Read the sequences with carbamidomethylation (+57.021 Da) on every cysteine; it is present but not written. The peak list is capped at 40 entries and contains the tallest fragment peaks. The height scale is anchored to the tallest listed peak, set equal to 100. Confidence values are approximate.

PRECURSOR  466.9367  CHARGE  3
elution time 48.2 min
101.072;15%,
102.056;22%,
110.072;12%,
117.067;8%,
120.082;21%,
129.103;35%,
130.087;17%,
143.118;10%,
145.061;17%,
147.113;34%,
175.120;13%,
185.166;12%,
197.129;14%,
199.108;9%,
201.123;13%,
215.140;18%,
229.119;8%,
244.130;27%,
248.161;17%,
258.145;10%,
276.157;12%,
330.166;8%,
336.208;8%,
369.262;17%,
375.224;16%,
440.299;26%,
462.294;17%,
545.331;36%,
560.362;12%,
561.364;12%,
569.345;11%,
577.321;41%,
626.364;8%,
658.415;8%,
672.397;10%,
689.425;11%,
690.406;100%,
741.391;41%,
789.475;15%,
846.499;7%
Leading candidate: RVIAEGDLGIVEK
P(correct): 0.99
Other candidates: none
Modifications: none; Calculated mass: 1397.7878 Da; Share of listed intensity explained: 39%; Cleavages seen: 9 of 12; Protein: 3'(2'),5'-bisphosphate nucleotidase 1 (BPNT1, O95861); Stretches of unproven order: R1-I3, G9-I10
Peak labels:
101.072;15% = none,
102.056;22% = E immonium,
110.072;12% = none,
117.067;8% = none,
120.082;21% = none,
129.103;35% = y1-H2O+,
130.087;17% = y1-NH3+,
143.118;10% = none,
145.061;17% = none,
147.113;34% = y1+,
175.120;13% = none,
185.166;12% = none,
197.129;14% = none,
199.108;9% = none,
201.123;13% = none,
215.140;18% = none,
229.119;8% = none,
244.130;27% = none,
248.161;17% = none,
258.145;10% = y2-H2O+,
276.157;12% = y2+,
330.166;8% = none,
336.208;8% = none,
369.262;17% = b3+,
375.224;16% = y3+,
440.299;26% = b4+,
462.294;17% = none,
545.331;36% = y5+,
560.362;12% = none,
561.364;12% = none,
569.345;11% = b5+,
577.321;41% = none,
626.364;8% = b6+,
658.415;8% = y6+,
672.397;10% = none,
689.425;11% = none,
690.406;100% = none,
741.391;41% = b7+,
789.475;15% = none,
846.499;7% = none

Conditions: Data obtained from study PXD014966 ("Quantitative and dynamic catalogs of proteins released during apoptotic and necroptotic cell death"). The specimen is from Homo sapiens. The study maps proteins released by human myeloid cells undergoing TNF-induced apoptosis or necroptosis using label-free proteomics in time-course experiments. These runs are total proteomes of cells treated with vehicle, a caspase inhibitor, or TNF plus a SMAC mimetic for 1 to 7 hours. Sample details: treatment: vehicle (DMSO); time: 7 h; method: label-free. Protein cleavage by trypsin. MS/MS fragmentation: HCD.